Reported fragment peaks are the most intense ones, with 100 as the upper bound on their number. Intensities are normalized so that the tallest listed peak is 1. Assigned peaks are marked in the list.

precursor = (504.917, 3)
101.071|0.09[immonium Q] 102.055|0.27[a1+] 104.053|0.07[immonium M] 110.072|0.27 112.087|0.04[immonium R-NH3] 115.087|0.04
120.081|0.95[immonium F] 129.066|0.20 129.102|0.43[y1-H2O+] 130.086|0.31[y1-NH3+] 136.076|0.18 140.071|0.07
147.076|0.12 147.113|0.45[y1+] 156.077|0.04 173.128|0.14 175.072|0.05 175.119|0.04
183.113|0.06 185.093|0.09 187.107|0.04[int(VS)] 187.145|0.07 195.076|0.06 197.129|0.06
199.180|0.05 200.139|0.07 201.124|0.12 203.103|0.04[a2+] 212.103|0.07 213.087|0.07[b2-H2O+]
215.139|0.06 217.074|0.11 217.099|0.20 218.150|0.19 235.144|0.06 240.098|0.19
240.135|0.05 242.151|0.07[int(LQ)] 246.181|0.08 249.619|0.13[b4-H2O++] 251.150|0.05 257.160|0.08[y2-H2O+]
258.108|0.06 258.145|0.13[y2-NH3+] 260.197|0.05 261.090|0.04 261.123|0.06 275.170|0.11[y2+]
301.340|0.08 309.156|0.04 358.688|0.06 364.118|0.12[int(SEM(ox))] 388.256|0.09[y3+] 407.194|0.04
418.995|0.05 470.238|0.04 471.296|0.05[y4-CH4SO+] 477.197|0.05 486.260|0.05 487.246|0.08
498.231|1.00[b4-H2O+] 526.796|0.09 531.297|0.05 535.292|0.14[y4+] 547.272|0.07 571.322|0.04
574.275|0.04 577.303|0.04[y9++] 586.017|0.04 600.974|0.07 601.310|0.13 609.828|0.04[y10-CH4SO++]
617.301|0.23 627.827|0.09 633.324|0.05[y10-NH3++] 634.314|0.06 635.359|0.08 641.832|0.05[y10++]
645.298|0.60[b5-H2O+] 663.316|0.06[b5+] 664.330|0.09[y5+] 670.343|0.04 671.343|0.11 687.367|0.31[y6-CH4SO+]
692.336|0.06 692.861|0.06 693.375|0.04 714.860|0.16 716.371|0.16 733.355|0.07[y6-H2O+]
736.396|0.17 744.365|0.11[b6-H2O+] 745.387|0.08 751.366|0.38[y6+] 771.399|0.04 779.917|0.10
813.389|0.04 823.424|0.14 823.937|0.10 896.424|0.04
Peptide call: ETERFVSEM(ox)LQK (0.99)
Elemental formula: C64H105N17O23S; Monoisotopic mass: 1511.7290 Da; Intensity explained: 53%; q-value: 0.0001; Stretches of unproven order: E1-T2, R4-F5

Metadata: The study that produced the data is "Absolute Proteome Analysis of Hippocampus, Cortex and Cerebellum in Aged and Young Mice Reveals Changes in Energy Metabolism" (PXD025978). The sample derives from Mus musculus. The sample: strain: C57BL/10J; extract: SDS lysate, MED FASP LysC and trypsin digest. Enzymatic digestion was performed using trypsin. Instrument = Q Exactive HF; fragmentation = HCD.